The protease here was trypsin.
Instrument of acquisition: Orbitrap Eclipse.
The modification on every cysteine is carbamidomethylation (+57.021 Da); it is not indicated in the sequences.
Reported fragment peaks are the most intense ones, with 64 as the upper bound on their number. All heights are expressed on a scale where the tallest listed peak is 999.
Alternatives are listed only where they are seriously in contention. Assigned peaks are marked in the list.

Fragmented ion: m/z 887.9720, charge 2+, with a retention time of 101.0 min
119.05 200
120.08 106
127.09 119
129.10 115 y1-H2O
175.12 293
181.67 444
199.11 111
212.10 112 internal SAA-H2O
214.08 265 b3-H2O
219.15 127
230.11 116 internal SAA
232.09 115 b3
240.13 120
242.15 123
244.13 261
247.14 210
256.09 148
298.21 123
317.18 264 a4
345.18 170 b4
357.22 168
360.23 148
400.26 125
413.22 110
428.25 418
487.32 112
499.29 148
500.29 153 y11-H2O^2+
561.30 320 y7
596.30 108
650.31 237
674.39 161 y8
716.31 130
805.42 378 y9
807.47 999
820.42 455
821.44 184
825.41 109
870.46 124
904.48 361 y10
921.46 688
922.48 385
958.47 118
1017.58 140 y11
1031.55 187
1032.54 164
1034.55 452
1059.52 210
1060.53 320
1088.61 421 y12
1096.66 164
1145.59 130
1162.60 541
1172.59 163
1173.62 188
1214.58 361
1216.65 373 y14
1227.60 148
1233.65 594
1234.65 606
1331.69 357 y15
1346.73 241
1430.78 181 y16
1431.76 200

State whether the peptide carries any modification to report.
The answer is no.

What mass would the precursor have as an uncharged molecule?
In daltons, 1773.929, from (m/z − 1.00728) × 2.

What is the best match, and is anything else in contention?
SSGIVDGAALVMIGSAAAGK
Conf.: high, 99%
Alternatives: nothing close

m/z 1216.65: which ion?
m/z 1216.65 is y14: the last 14 residues (GAALVMIGSAAAGK), charge 1+.